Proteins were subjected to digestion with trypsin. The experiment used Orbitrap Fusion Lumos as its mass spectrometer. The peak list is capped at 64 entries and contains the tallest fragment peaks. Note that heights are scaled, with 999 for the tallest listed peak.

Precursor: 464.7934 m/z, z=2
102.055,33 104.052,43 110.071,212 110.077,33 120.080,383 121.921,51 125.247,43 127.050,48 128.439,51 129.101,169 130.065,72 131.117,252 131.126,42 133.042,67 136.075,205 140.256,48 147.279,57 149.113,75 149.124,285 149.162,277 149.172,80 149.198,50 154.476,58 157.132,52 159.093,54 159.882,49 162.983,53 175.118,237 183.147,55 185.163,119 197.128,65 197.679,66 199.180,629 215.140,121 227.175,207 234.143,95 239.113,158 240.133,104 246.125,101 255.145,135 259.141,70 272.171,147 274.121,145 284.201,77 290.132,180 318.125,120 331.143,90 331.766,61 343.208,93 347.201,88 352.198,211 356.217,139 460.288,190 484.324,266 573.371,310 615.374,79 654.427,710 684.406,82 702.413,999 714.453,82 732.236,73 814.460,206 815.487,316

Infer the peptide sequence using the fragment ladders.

For precursor m/z 464.7934 and charge 2+: neutral mass 927.572 Da.

Beginning at water plus a proton (19.018), read the y ions from the C-terminus:
y1 175.118: +156.100 = R
y3 347.201: +172.083 = a gap consistent with A + T
y4 460.288: +113.087 = L/I
y5 573.371: +113.083 = L/I
y6 702.413: +129.042 = E
y7 815.487: +113.074 = L/I
Gap from the last y ion to MH+: 113.09 = L/I

b series, read from the N-terminus, starting from a proton (1.007):
b2 227.175: +226.168 = possibly L/I + L/I
b3 356.217: +129.042 = E

From these steps alone: LLELL<172.083>R. Leu and Ile weigh the same, so both are written L.

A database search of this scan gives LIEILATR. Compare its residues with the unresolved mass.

172.083 = AT (calculated 172.085)
Peptide mass: 927.575 Da (calculated).

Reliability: high
Explained peaks:
102.06,Imm-E
175.12,y1+
199.18,a2+
227.18,b2+
259.14,y2-NH3+
347.20,y3+
356.22,b3+
460.29,y4+
573.37,y5+
684.41,y6-H2O+
702.41,y6+
815.49,y7+